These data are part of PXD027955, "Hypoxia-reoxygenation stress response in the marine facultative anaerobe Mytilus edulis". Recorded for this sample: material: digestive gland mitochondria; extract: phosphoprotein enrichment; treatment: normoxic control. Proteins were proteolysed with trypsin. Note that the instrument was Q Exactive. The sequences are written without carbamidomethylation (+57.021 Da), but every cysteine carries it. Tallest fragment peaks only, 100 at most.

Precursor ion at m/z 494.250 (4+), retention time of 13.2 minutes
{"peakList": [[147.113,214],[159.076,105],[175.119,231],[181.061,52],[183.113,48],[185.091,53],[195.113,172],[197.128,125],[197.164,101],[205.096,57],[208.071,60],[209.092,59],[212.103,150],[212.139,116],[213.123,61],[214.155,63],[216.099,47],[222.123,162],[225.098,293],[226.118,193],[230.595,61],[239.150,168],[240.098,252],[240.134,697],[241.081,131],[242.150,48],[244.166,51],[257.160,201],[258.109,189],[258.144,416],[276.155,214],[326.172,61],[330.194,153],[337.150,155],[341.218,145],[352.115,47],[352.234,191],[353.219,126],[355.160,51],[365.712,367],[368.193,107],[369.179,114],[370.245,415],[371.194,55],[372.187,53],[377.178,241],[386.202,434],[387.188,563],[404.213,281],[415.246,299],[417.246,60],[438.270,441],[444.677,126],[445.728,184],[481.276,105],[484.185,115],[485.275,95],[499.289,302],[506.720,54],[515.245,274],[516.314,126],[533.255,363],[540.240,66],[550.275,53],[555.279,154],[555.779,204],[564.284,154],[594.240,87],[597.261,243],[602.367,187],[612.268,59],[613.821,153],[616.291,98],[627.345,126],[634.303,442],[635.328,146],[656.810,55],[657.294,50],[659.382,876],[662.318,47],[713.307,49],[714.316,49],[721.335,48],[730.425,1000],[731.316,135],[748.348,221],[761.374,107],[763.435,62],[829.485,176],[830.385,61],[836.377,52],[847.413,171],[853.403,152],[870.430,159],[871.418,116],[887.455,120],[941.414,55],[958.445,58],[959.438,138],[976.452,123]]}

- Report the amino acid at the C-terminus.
  Lysine, symbol K.

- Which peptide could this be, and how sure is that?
  1. KQIEQENKEVNTEQEK (confidence 99%)

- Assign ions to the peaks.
  147.113 y1+ | 214.155 internal QI-CO | 216.099 internal NT | 239.150 b2-H2O+ | 240.098 internal EQ-H2O | 240.134 b2-NH3+ | 242.150 internal QI | 257.160 b2+ | 258.109 internal EQ | 258.144 y2-H2O+ | 276.155 y2+ | 352.234 b3-H2O+ | 353.219 b3-NH3+ | 370.245 b3+ | 371.194 internal QIE | 372.187 internal ENK | 386.202 y3-H2O+ | 387.188 y3-NH3+ | 404.213 y3+ | 481.276 b4-H2O+ | 499.289 b4+ | 515.245 y4-H2O+ | 533.255 y4+ | 555.279 b9-H2O++ | 555.779 b9-NH3++ | 564.284 b9++ | 613.821 b10++ | 616.291 y5-H2O+ | 627.345 b5+ | 634.303 y5+ | 731.316 y6-NH3+ | 748.348 y6+ | 830.385 y7-NH3+ | 847.413 y7+ | 853.403 b7-NH3+ | 870.430 b7+ | 958.445 y8-H2O+ | 959.438 y8-NH3+ | 976.452 y8+

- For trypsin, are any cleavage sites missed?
  2 in total, after K1 and K8.

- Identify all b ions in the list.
  b2, b3, b4, b5, b7, b9 and b10.

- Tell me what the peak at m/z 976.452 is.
  It is y8+ at m/z 976.452: the last 8 residues (EVNTEQEK), charge 1+.